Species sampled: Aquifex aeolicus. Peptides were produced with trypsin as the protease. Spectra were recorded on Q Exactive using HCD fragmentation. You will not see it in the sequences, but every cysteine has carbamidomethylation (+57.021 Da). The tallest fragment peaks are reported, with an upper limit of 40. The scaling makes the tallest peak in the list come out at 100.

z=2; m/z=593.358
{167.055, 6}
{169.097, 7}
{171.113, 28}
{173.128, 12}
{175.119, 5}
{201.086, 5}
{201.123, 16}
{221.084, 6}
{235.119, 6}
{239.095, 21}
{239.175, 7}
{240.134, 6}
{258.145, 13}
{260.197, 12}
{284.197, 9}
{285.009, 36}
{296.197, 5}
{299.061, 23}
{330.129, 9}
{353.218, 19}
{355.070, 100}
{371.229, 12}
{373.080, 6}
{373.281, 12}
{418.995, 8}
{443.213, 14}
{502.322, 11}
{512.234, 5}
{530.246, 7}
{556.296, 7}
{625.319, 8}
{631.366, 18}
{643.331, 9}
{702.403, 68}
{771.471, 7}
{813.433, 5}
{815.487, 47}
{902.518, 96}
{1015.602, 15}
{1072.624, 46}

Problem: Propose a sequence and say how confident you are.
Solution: LGLSLAEELLK (prob. 99%)

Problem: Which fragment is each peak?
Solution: 260.197 = y2, 373.281 = y3, 502.322 = y4, 631.366 = y5, 702.403 = y6, 815.487 = y7, 902.518 = y8, 1015.602 = y9, 1072.624 = y10, 171.113 = b2, 284.197 = b3, 371.229 = b4, 813.433 = b8, 353.218 = b4-H2O, 173.128 = int(LS-CO), 201.086 = int(AE), 201.123 = int(LS), 240.134 = int(GLS-H2O), 258.145 = int(GLS), 330.129 = int(AEE), 443.213 = int(LAEE)